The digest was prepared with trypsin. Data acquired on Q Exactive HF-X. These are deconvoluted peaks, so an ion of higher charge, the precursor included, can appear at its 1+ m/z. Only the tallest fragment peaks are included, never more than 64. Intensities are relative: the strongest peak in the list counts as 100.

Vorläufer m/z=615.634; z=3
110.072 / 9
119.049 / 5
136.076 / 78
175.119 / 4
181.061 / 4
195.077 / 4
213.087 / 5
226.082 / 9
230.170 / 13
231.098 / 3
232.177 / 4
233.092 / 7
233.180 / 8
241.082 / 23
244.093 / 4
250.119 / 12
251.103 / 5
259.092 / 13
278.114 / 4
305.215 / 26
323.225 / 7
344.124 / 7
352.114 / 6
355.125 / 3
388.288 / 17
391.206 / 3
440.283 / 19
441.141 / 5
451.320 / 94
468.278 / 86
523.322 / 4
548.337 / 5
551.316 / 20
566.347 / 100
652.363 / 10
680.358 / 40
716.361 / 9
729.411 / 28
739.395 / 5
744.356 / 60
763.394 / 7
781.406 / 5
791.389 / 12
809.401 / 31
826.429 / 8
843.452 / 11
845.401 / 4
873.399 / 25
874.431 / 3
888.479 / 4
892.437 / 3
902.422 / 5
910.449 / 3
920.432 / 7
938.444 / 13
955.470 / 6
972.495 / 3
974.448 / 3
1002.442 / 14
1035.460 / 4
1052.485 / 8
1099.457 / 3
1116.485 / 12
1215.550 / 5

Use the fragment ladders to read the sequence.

Neutral precursor mass: 1843.880 Da, from m/z 615.634 at charge 3+.

y ladder, starting at 19.018 for water plus a proton, read from the C-terminus:
y1 451.320: +432.302 = K(+304.21)
y2 566.347: +115.027 = D
y3 729.411: +163.064 = Y
y4 843.452: +114.041 = N
y5 972.495: +129.043 = E
Between the last y ion and the whole peptide (MH+): 872.39 = a gap of unknown composition

b ions: N-terminus first, starting mass one proton (1.007):
b1 468.278: +467.271 = Y with the terminal +304.21
b3 744.356: +276.078 = a gap, perhaps E + M(+15.99)
b4 873.399: +129.043 = E
b5 1002.442: +129.043 = E
b6 1116.485: +114.043 = N
Difference between MH+ less water and the last b ion: 710.39 = a gap of unknown composition

These singly charged ions give only part of the sequence: (tmtpro)-Y<276.078>EENYDK(tmtpro).

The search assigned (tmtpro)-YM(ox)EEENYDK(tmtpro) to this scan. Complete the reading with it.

276.078 Da is M(ox)E, whose residues add up to 276.078.
Total: 1843.880 Da calculated, 1843.880 Da from the precursor.

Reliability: almost certain
Marked peaks: immonium Y 136.076 | int(EN-H2O) 226.082 | int(EE-CO) 231.098 | int(EE-H2O) 241.082 | int(EN) 244.093 | int(NY-CO) 250.119 | int(EE) 259.092 | int(NY) 278.114 | intact tag 305.215 | a1 440.283 | y1 451.320 | b1 468.278 | y2-H2O 548.337 | b2-CH4SO 551.316 | y2 566.347 | b3-CH4SO 680.358 | a3 716.361 | y3 729.411 | b3 744.356 | b4-CH4SO 809.401 | y4-NH3 826.429 | y4 843.452 | a4 845.401 | b4 873.399 | b5-CH4SO 938.444 | y5-NH3 955.470 | y5 972.495 | a5 974.448 | b5 1002.442 | b6-CH4SO 1052.485 | b6-NH3 1099.457 | b6 1116.485 | b7-CH4SO 1215.550